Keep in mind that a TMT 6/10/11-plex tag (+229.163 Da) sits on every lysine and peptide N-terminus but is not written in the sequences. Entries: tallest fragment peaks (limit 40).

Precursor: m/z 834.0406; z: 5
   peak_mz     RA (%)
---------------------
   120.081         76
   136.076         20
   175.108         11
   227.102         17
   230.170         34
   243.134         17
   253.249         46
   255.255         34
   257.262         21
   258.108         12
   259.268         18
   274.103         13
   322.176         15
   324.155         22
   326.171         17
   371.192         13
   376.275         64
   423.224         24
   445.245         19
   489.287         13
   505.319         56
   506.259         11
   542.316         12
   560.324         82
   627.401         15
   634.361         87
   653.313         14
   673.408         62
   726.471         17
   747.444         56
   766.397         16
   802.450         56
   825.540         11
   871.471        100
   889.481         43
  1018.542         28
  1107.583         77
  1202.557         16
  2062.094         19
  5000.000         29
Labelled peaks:
mz,ion
376.275,y1
505.319,y2
634.361,y3
747.444,y4
2062.094,y16
489.287,b3
560.324,b4
673.408,b5
802.450,b6
889.481,b7
1107.583,b9
542.316,b4-H2O
871.471,b7-H2O
1018.542,b8-H2O
227.102,internal PE
243.134,internal IE
258.108,internal EQ
274.103,internal SAD
324.155,internal PPE
326.171,internal PEV
371.192,internal LEQ
423.224,internal PPEV
653.313,internal PPEVTE
120.081,immonium F
136.076,immonium Y
230.170,intact tag
Proposed sequence: TASAIESFALEQLETNVAPPEVTELYSADILEEK
Certainty: probable
Calculated monoisotopic mass: 4165.1612 Da
Cleavages seen: 11 of 33
From protein: protein disulfide-isomerase (KIW84_020884, A0A9D4Y8K6)
Species: Pisum sativum
Measured neutral mass: 4165.167 Da

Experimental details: Sample species: Lathyrus oleraceus subsp. oleraceus. Recorded for this sample: material: seed protein isolate. Protein digestion was performed with trypsin. The mass spectrometer was Q Exactive.